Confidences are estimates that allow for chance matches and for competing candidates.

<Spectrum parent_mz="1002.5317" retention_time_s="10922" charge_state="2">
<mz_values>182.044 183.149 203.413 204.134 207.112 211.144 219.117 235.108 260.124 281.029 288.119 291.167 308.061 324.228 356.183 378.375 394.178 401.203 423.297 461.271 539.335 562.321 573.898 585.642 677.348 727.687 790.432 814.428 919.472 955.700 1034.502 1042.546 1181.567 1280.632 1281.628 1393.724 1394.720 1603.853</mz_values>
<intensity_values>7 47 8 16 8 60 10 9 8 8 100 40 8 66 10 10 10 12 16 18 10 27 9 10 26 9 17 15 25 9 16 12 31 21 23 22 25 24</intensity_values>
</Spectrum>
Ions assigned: 204.134 y2 +GK, 291.167 y3 +S, 461.271 y5 +GI, 562.321 y6 +T, 677.348 y7 +D, 790.432 y8 +I, 919.472 y9 +E, 1034.502 y10 +D, 1181.567 y11 +F, 1280.632 y12 +V, 1393.724 y13 +L, 1603.853 y15 +PI, 288.119 b3 +SAE, 401.203 b4 +L, 260.124 a3, 183.149 LP-CO internal, 211.144 LP internal, 324.228 LPI internal, 423.297 PILV internal, 1281.628 y12 iso1, 1394.720 y13 iso1
Top hit: SAELPILVFDEIDTGISGK
Probability correct: 0.99
Mods: none; Molecular formula: C90H146N20O31; Precursor error: +1.3 ppm; Explained intensity: 80%; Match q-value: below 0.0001; Protein: DNA repair protein RecN (recN, Q8KC12); Taxon: Chlorobaculum tepidum

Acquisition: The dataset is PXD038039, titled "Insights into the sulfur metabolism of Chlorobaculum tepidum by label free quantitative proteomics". Species of origin: Chlorobaculum tepidum TLS. The sample: material: whole cell lysate; time: 40 hours post incubation. The enzyme used for digestion was trypsin. The experiment used HCD for fragmentation.